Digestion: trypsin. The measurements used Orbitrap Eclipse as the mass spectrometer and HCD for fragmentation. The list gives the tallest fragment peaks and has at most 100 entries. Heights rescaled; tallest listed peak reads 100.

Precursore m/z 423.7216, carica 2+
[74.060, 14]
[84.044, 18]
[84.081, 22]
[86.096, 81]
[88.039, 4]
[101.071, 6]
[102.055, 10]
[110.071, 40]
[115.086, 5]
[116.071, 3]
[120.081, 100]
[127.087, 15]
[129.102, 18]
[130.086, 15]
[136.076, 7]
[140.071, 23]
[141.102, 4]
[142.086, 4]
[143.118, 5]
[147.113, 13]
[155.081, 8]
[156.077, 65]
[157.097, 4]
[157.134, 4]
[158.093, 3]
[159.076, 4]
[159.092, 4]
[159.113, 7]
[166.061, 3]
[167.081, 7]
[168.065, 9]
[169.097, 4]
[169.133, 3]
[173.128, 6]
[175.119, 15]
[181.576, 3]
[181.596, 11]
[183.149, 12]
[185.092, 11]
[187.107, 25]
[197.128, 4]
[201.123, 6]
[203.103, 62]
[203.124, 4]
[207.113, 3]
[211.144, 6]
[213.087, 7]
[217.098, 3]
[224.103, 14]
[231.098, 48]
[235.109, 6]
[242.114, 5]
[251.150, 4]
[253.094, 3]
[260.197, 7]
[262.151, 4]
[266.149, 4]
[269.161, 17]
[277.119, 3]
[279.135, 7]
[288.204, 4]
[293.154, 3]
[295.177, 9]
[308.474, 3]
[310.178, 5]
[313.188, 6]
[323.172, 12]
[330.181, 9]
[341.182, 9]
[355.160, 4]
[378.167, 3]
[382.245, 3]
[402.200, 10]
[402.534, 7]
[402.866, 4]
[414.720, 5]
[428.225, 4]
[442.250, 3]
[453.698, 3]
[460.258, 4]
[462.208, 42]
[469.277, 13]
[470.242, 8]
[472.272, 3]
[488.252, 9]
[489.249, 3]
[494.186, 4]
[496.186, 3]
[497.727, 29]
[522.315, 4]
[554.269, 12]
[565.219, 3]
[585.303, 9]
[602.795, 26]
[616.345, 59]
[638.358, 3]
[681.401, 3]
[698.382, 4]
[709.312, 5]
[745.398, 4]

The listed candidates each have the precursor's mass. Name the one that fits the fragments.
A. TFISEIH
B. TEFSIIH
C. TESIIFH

Answer: B, TEFSIIH.

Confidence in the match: 99%
Fragment ions: {"a1": 74.060, "Imm-E-H2O": 84.044, "Imm-L/I": 86.096, "Imm-E": 102.055, "Imm-H": 110.071, "Imm-F": 120.081, "y1": 156.077, "int. SI-CO": 173.128, "int. SI": 201.123, "a2": 203.103, "int. FS-CO": 207.113, "b2-H2O": 213.087, "int. FS-H2O": 217.098, "b2": 231.098, "int. FS": 235.109, "y2-H2O": 251.150, "y2": 269.161, "int. EF": 277.119, "b3": 378.167, "y3": 382.245, "parent-H2O^2": 414.720, "y4": 469.277, "y5": 616.345}